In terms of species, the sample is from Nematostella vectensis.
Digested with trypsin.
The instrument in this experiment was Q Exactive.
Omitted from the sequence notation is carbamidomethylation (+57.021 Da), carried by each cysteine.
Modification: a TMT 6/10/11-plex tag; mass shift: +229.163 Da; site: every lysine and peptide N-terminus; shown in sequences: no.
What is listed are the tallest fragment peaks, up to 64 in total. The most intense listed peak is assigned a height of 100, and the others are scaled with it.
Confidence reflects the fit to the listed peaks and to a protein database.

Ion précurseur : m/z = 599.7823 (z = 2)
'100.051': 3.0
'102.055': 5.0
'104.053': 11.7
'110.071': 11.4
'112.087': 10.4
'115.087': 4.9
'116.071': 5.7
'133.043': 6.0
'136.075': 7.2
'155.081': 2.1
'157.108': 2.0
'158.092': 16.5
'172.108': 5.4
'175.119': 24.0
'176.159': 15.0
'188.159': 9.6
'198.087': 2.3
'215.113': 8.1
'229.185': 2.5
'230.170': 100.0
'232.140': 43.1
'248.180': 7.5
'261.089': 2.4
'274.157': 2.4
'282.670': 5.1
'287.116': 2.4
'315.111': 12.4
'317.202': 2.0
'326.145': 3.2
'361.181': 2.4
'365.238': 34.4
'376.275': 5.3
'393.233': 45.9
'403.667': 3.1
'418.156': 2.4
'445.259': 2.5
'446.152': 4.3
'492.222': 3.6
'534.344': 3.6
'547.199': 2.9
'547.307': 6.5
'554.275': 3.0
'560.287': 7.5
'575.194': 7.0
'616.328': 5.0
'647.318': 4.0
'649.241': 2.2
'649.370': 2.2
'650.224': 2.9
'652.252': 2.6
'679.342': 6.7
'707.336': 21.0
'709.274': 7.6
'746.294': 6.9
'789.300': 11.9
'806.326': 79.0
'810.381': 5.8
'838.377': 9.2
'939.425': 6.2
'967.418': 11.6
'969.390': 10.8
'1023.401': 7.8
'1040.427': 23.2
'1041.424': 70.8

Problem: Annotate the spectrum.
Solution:
ion	m/z
y(1)+ +R	175.119
y(2)+ +G	232.140
y(3)+ +E	361.181
y(4)+ +M	492.222
y(5)+ +C	652.252
y(6)+ +G	709.274
y(7)+ +P	806.326
y(7)++	403.667
b(1)+ +Y	393.233
b(3)+ +PG	547.307
b(4)+ +C	707.336
b(5)+ +M	838.377
b(6)+ +E	967.418
y(1)-H2O+	157.108
y(1)-NH3+	158.092
y(2)-NH3+	215.113
y(7)-NH3+	789.300
a(1)+	365.238
a(4)+	679.342
a(5)+	810.381
a(6)+	939.425
internal PG	155.081
internal ME	261.089
internal PGC	315.111
internal PGCM	446.152
internal PGCME	575.194
immonium E	102.055
immonium M	104.053
immonium R-NH3	112.087
immonium C(cam)	133.043
immonium Y	136.075
tag ion	230.170

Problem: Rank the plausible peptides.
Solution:
  YPGCMEGR (confidence 99%)